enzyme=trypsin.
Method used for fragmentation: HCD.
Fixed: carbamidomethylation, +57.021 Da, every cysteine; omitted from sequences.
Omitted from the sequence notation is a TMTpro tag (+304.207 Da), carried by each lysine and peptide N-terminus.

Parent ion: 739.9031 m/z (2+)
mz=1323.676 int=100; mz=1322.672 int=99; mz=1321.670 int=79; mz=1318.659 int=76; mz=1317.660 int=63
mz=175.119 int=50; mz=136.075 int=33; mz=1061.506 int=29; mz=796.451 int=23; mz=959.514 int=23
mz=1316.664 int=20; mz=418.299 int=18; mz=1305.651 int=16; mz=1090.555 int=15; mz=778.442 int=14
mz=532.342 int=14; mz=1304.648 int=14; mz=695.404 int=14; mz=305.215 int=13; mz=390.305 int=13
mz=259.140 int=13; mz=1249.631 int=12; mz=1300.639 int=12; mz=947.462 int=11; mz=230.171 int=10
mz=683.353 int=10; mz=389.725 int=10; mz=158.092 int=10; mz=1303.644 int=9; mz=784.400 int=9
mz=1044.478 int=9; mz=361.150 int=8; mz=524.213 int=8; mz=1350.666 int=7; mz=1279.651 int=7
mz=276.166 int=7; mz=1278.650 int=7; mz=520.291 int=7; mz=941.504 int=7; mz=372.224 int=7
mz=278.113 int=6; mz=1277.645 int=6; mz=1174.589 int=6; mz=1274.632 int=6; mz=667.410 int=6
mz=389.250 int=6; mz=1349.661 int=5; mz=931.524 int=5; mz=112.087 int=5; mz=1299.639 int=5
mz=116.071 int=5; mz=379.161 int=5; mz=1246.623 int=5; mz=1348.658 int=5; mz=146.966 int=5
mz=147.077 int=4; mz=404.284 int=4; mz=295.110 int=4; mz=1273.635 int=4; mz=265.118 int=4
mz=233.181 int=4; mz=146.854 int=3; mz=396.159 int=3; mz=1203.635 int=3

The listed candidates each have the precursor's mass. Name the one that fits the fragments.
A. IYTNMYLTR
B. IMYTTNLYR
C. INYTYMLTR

INYTYMLTR, candidate C.

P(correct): 99%
Ions assigned: 112.09 imm(R-NH3), 136.08 imm(Y), 158.09 y1-NH3+, 175.12 y1+, 259.14 y2-NH3+, 276.17 y2+, 305.22 intact tag, 361.15 int NYT-H2O, 372.22 y3-NH3+, 379.16 int NYT, 389.25 y3+, 390.31 a1+, 396.16 int TYM, 418.30 b1+, 520.29 y4+, 532.34 b2+, 667.41 a3+, 683.35 y5+, 695.40 b3+, 778.44 b4-H2O+, 784.40 y6+, 796.45 b4+, 931.52 a5+, 941.50 b5-H2O+, 947.46 y7+, 959.51 b5+, 1044.48 y8-NH3+, 1061.51 y8+, 1090.56 b6+, 1203.64 b7+